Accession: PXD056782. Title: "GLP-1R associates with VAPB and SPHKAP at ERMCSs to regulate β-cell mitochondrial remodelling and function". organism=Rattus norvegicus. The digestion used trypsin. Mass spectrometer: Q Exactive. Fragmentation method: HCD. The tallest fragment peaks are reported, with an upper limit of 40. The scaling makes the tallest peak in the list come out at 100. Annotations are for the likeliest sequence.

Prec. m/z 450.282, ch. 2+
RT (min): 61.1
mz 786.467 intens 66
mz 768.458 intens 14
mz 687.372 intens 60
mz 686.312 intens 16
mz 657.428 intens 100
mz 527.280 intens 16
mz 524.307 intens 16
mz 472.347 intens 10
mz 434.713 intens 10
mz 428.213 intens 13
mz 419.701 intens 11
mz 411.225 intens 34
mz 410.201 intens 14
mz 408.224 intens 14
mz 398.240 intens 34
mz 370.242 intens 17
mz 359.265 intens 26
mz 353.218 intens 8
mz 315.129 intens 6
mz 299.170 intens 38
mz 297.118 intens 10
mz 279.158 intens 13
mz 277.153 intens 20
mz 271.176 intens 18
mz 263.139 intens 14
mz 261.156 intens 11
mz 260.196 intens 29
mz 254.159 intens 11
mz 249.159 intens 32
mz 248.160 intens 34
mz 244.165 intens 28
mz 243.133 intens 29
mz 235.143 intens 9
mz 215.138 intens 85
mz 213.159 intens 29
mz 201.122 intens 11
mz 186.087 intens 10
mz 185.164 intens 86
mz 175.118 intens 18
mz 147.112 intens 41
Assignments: 657.428 is y7; 185.164 is int(LV-28); 215.138 is a2; 786.467 is y8; 147.112 is y1; 299.170 is int(GGAL); 260.196 is y2; 243.133 is b2; 213.159 is int(LV); 359.265 is y3; 768.458 is y8-18; 410.201 is b5-18; 428.213 is b5; 186.087 is int(GGA); 472.347 is y4; 315.129 is int(EGGA)
Peptide matches:
1. IEGGALVLK 0.99
Elemental formula: C41H74N10O12
Calculated monoisotopic mass: 898.5488 Da
Cleavages seen: 6 of 8
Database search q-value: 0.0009
From protein: TEN1 subunit of CST complex (Ten1, A0ABK0LG84)
Residues: 81-89
Order not shown by the fragments: G3-A5